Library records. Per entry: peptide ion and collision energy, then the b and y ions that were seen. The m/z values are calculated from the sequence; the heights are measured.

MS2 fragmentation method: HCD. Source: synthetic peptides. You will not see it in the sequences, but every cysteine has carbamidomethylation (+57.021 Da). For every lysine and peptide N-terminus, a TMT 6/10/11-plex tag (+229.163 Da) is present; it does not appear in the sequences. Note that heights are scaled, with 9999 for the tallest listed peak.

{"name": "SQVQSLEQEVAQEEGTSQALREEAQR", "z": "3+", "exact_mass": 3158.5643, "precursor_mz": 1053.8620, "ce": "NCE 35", "peakList": [[175.12, 9999, "y1"], [303.18, 1194, "y2"], [317.20, 5224, "b1"], [374.21, 7612, "y3"], [394.70, 597, "y6^2+"], [445.26, 9701, "b2"], [451.25, 448, "y7^2+"], [486.76, 746, "y8^2+"], [503.26, 3730, "y4"], [544.33, 8061, "b3"], [550.79, 597, "y9^2+"], [594.31, 895, "y10^2+"], [632.30, 2685, "y5"], [644.83, 597, "y11^2+"], [672.39, 9848, "b4"], [673.34, 6718, "y12^2+"], [737.87, 3581, "y13^2+"], [759.42, 7314, "b5"], [788.40, 298, "y6"], [802.39, 746, "y14^2+"], [866.42, 597, "y15^2+"], [872.50, 6718, "b6"], [901.93, 1343, "y16^2+"], [951.47, 3283, "y17^2+"], [1001.55, 9106, "b7"], [1015.99, 895, "y18^2+"], [1080.02, 2239, "y19^2+"], [1100.58, 298, "y9"], [1129.61, 3283, "b8"], [1144.54, 1343, "y20^2+"], [1187.61, 298, "y10"], [1201.08, 1194, "y21^2+"], [1244.60, 2387, "y22^2+"], [1258.65, 5224, "b9"], [1264.64, 298, "b21^2+"], [1308.63, 1791, "y23^2+"], [1329.16, 298, "b22^2+"], [1345.68, 1194, "y12"], [1357.72, 2387, "b10"], [1358.16, 1194, "y24^2+"], [1393.69, 597, "b23^2+"], [1422.19, 746, "y25^2+"], [1428.75, 1791, "b11"], [1429.20, 298, "b24^2+"], [1474.72, 597, "y13"], [1493.23, 2090, "b25^2+"], [1556.81, 597, "b12"], [1685.85, 597, "b13"], [1802.86, 298, "y16"], [1814.90, 597, "b14"]]}

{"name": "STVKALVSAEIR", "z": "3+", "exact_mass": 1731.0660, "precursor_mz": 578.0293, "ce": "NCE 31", "peakList": [[175.12, 909, "y1"], [288.20, 5454, "y2"], [529.85, 909, "b6^2+"], [579.39, 909, "b7^2+"], [658.42, 909, "b9^2+"], [722.94, 9999, "b10^2+"], [787.47, 1817, "y7"]]}

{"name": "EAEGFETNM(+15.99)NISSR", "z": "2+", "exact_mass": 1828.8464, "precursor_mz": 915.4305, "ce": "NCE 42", "peakList": [[175.12, 5600, "y1"], [262.15, 1700, "y2"], [349.18, 1899, "y3"], [359.21, 9999, "b1"], [430.25, 4899, "b2"], [462.27, 1600, "y4"], [559.29, 7699, "b3"], [576.31, 2500, "y5"], [616.31, 5497, "b4"], [763.38, 4799, "b5"], [892.42, 4799, "b6"], [993.47, 1700, "b7"], [1107.52, 1700, "b8"]]}

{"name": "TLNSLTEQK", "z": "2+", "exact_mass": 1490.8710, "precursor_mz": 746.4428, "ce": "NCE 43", "peakList": [[331.22, 9999, "b1"], [376.28, 6000, "y1"], [444.30, 4199, "b2"], [504.33, 4399, "y2"], [558.34, 5097, "b3"], [633.38, 2199, "y3"], [645.38, 5200, "b4"], [734.42, 3000, "y4"], [758.46, 2400, "b5"], [847.51, 900, "y5"], [859.51, 1100, "b6"], [934.54, 1000, "y6"], [988.55, 1100, "b7"], [1048.58, 900, "y7"], [1116.61, 500, "b8"], [1161.67, 600, "y8"]]}

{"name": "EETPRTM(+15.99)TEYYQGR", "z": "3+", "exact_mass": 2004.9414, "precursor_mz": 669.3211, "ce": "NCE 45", "peakList": [[175.12, 6699, "y1"], [232.14, 2400, "y2"], [359.21, 4799, "b1"], [360.20, 1999, "y3"], [421.73, 1500, "b5^2+"], [472.26, 200, "b6^2+"], [488.26, 9398, "b2"], [523.26, 3300, "y4"], [589.30, 9999, "b3"], [596.30, 300, "b8^2+"], [660.80, 1100, "y10^2+"], [686.33, 6201, "y5"], [815.37, 6498, "y6"], [916.42, 3200, "y7"]]}

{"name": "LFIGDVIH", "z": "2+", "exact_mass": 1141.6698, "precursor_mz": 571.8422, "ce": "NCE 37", "peakList": [[156.08, 9999, "y1"], [269.16, 1200, "y2"], [343.25, 1100, "b1"], [368.23, 200, "y3"], [490.32, 1400, "b2"], [603.41, 800, "b3"], [660.43, 400, "b4"], [775.46, 7900, "b5"], [874.52, 3300, "b6"], [987.61, 1000, "b7"]]}

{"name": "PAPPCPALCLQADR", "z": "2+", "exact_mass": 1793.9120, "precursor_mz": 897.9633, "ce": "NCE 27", "peakList": [[175.12, 2400, "y1"], [290.15, 100, "y2"], [327.22, 200, "b1"], [361.18, 200, "y3"], [398.26, 9999, "b2"], [489.24, 100, "y4"], [495.31, 500, "b3"], [602.33, 100, "y5"], [650.81, 200, "y11^2+"], [699.34, 4099, "y12^2+"], [752.40, 700, "b5"], [762.36, 200, "y6"], [875.44, 200, "y7"], [920.49, 300, "b7"], [1033.57, 300, "b8"], [1043.53, 700, "y9"], [1193.60, 200, "b9"], [1203.56, 100, "y10"], [1300.61, 500, "y11"], [1306.68, 200, "b10"], [1397.67, 3401, "y12"], [1468.70, 300, "y13"], [1620.81, 600, "b13"]]}

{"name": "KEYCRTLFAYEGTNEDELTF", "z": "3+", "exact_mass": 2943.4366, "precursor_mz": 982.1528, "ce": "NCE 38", "peakList": [[166.09, 7597, "y1"], [267.13, 8398, "y2"], [294.22, 500, "b1^2+"], [358.74, 1000, "b2^2+"], [440.27, 400, "b3^2+"], [520.29, 200, "b4^2+"], [587.43, 2099, "b1"], [598.34, 1899, "b5^2+"], [648.86, 1100, "b6^2+"], [705.40, 3200, "b7^2+"], [778.94, 5000, "b8^2+"], [814.46, 8100, "b9^2+"], [895.99, 4799, "b10^2+"], [960.51, 7001, "b11^2+"], [989.02, 4199, "b12^2+"], [1039.56, 2099, "b4"], [1096.56, 3000, "b14^2+"], [1161.09, 1600, "b15^2+"], [1195.67, 300, "b5"], [1218.60, 9999, "b16^2+"], [1283.12, 2300, "b17^2+"]]}